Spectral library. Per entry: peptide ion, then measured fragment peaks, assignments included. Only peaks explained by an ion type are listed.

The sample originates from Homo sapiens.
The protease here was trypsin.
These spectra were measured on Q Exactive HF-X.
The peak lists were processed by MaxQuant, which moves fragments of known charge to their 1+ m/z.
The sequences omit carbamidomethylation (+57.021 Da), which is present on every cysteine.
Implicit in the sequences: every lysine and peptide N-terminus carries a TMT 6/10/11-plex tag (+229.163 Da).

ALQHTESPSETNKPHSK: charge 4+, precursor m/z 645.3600
101.071 5 Imm-Q
110.071 79 Imm-H
185.093 4 internal-SP
230.171 63 tag ion
231.098 6 internal-TE
235.120 3 internal-PH
273.213 3 a1
301.208 11 b1
376.277 13 y1
386.297 4 a2
414.292 26 b2
463.309 24 y2
514.356 10 a3
542.351 100 b3
600.368 7 y3
651.416 19 a4
679.411 46 b4
697.421 51 y4
752.463 7 a5
762.447 38 b5-H2O
780.458 35 b5
891.491 14 b6-H2O
909.502 9 b6
978.522 20 b7-H2O
996.534 11 b7
1054.679 8 y5
1168.724 7 y6
1269.773 15 y7
1398.812 7 y8
1485.847 14 y9
1582.899 76 y10
1669.933 27 y11
1781.964 6 y12-NH3
1798.975 12 y12
1900.022 9 y13
Reliability: 0.99